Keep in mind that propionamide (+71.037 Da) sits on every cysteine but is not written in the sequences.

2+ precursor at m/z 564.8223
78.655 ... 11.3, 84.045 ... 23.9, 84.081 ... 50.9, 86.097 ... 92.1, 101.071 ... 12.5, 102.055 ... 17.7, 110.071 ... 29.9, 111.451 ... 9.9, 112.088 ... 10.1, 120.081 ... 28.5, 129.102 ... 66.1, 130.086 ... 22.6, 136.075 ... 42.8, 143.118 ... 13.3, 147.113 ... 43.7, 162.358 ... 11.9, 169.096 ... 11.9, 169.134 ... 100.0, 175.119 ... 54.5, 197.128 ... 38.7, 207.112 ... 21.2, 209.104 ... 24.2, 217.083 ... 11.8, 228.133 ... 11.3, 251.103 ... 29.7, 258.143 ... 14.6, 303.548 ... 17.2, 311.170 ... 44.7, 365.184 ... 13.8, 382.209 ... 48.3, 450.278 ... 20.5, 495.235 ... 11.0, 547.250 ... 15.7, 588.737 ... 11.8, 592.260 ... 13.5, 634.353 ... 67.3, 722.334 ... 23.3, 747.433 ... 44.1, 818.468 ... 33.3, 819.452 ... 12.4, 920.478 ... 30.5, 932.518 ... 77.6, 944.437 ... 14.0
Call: PVNAISTTVAR
How sure: 99%
Modified residues: none | Formula: C48H85N15O16 | Calculated monoisotopic mass: 1127.6299 Da | Intensity explained: 48% | Protein match: Peroxisomal bifunctional enzyme (EHHADH, A0AAA9SND8) | Protein positions: 20-30 | Protein's organism: Bos taurus | Specificity: one end was not made by the enzyme | Order not fixed by the main ion series: P1-V2, S6-A10
Marked peaks:
* 169.134 = a2
* 86.097 = immonium L/I
* 932.518 = y9
* 634.353 = y6
* 175.119 = y1
* 382.209 = b4
* 311.170 = b3
* 747.433 = y7
* 197.128 = b2
* 818.468 = y8
* 365.184 = b4-NH3
* 112.088 = immonium R-NH3

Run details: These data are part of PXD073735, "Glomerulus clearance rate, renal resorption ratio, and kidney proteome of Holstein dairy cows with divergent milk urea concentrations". Sample from Bos taurus. Sample details: strain: German Holstein; material: kidney cortex and medulla; medium: total mixed ration, 15% crude protein. Cleaved with trypsin. Acquisition was done on Q Exactive HF.